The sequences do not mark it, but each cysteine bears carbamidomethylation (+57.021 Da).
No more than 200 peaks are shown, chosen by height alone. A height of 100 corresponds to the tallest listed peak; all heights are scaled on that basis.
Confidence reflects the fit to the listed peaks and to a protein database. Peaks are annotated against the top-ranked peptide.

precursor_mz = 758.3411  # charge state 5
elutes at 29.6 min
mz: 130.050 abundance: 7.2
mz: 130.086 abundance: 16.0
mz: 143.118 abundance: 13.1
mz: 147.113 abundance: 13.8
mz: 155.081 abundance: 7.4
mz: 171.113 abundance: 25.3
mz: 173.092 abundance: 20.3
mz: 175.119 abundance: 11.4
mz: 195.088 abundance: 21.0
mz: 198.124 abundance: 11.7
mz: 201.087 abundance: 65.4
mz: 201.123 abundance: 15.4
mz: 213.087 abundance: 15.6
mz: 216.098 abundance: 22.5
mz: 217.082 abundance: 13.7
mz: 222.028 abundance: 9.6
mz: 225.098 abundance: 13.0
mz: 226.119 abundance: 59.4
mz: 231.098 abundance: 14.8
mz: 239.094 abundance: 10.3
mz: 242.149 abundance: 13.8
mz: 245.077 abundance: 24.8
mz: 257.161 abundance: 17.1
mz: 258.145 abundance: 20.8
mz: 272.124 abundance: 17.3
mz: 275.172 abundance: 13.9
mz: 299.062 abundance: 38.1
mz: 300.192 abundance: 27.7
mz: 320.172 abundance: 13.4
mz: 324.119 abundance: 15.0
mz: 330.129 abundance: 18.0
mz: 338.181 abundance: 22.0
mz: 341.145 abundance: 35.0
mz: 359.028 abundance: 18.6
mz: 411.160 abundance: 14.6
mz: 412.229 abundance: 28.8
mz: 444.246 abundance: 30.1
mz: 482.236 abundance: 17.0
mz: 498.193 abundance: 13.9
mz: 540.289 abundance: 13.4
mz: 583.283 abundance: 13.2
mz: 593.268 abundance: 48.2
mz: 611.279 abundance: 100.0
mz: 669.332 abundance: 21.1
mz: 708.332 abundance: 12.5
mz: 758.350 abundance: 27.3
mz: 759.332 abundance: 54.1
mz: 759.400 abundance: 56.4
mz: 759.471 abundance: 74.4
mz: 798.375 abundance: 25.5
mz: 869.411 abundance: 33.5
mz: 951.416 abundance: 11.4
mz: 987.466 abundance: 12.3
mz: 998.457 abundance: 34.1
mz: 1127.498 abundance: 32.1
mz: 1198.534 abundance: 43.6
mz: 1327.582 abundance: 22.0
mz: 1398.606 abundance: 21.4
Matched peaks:
y1-NH3	130.086
internal-GL-CO	143.118
y1	147.113
internal-GP	155.081
internal-GL	171.113
internal-AE-CO	173.092
internal-HG	195.088
internal-PQ-CO	198.124
internal-AE	201.087
b2	201.123
internal-ET-H2O	213.087
internal-SQ	216.098
internal-SE	217.082
internal-SH	225.098
internal-PQ	226.119
internal-ET	231.098
internal-GLA	242.149
internal-DE	245.077
y2-H2O	257.161
y2-NH3	258.145
internal-AEA	272.124
y2	275.172
b3-H2O	320.172
internal-EAE	330.129
b3	338.181
internal-PQD	341.145
internal-HGSE	411.160
y3	412.229
b5	482.236
y4	540.289
a6	583.283
b6-H2O	593.268
b6	611.279
y5	669.332
b7	708.332
prec^5+	758.350
y6	798.375
y7	869.411
b9	951.416
y8	998.457
y9	1127.498
y10	1198.534
y11	1327.582
y12	1398.606
Rank 1: LSHGSEPQDETEPRGPEGTSQGLAEAEEAEEQHQK (prob. 99%)
Mods: none; Chemical formula: C154H239N47O65; Calculated monoisotopic mass: 3786.6841 Da; Mass error: -4.0 ppm; Backbone bonds with an ion: 18 of 34; Protein: Lymphocyte specific protein 1 (LSP1, A0A9L0SA76); Residues: 343-377; Taxon: Equus caballus; Precursor neutral mass: 3786.669 Da; Order not shown by the fragments: L1-S2, G4-S5, Q8-D9, E10-L23

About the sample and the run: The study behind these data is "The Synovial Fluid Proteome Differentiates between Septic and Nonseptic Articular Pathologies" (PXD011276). Sample source (organism): Equus caballus. Conditions of this sample: material: synovial fluid; health: healthy; collection: post mortem, abattoir; extract: ProteoMiner low-abundance protein enrichment, on-bead tryptic digest. The proteins had been digested by trypsin. Measurements were performed with Q Exactive as the instrument.